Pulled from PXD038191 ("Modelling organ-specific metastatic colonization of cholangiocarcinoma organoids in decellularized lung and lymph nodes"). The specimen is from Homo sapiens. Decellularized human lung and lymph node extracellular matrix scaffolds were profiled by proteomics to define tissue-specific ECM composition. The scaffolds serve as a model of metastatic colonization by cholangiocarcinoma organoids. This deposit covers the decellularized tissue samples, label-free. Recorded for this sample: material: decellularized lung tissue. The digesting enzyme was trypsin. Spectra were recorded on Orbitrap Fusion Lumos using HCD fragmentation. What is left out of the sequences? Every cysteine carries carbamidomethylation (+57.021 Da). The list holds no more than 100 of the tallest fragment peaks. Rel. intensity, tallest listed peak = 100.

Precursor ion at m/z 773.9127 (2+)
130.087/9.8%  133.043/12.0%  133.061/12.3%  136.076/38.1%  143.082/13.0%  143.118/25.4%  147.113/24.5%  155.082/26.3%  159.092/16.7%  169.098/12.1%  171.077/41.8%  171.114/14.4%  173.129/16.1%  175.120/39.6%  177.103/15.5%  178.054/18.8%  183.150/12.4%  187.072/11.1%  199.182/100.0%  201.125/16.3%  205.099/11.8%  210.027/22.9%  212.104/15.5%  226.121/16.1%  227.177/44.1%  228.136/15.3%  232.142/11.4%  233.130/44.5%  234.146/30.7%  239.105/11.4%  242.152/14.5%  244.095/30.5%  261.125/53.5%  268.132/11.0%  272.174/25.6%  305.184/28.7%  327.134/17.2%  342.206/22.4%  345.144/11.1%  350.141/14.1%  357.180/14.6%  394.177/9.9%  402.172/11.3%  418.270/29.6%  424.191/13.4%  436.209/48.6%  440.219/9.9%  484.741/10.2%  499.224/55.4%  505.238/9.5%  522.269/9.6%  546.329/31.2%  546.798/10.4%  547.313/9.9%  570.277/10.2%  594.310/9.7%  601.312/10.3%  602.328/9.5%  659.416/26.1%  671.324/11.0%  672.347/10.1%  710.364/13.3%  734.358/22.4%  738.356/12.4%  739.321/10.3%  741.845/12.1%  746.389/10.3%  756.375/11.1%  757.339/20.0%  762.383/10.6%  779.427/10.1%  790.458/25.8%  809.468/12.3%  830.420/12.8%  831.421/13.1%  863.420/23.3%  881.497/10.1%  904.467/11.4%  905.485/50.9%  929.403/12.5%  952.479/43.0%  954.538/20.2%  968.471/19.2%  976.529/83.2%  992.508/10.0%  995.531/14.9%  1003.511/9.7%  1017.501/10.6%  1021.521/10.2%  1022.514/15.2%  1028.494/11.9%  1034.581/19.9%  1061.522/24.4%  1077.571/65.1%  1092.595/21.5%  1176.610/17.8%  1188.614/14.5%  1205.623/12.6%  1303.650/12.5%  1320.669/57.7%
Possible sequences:
* ILN[+0.9840]QTADMLQLASK [99%]
Precursor error: +2.3 ppm
Bonds covered: 12 of 13
Protein match: Angiopoietin-related protein 2 (ANGPTL2, Q9UKU9)
Location: 162-175
Identified fragments: 130.087 y1-NH3 | 147.113 y1 | 199.182 a2 | 227.177 b2 | 234.146 y2 | 305.184 y3 | 327.134 int N[+0.9840]QT-H2O | 342.206 b3 | 345.144 int N[+0.9840]QT | 357.180 int LN[+0.9840]Q | 418.270 y4 | 546.329 y5 | 594.310 y11-H2O 2+ | 659.416 y6 | 790.458 y7 | 905.485 y8 | 976.529 y9 | 1077.571 y10 | 1188.614 y11-NH3 | 1205.623 y11 | 1320.669 y12